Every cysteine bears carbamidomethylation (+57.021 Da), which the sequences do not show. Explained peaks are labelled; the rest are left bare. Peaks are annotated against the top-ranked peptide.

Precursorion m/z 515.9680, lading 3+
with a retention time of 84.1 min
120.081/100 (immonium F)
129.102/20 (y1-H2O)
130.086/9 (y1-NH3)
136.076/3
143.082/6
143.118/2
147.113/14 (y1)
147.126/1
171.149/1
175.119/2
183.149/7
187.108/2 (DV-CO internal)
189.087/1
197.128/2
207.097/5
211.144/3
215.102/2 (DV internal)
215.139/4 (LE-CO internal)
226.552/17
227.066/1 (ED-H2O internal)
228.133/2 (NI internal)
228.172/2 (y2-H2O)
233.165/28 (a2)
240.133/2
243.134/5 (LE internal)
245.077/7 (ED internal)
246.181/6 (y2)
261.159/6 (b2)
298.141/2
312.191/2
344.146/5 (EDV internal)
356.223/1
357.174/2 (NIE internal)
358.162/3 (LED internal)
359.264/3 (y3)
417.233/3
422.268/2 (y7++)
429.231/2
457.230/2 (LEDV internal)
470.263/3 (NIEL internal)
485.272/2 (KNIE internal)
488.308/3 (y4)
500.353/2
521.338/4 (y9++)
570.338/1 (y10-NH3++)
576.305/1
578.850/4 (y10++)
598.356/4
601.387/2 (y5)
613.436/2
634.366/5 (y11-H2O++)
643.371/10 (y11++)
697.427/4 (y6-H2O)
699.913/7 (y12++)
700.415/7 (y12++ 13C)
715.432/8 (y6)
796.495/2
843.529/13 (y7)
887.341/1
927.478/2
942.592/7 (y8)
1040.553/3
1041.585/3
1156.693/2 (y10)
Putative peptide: FLEDVVKNIELVK - secure, 99%
Mods: none; Monoisotopic mass: 1544.8814 Da; Mass error: +0.5 ppm; Intensity explained: 78%; Bond coverage: 12 of 12; Protein's organism: Fervidobacterium pennivorans; Observed mass: 1544.882 Da

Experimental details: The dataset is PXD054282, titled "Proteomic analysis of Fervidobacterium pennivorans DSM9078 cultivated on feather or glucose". The sample originates from Fervidobacterium pennivorans DSM 9078. Sample conditions: strain: DSM 9078; genome: CP003260. Digestion of the proteins employed trypsin. Data acquired on Orbitrap Exploris 480.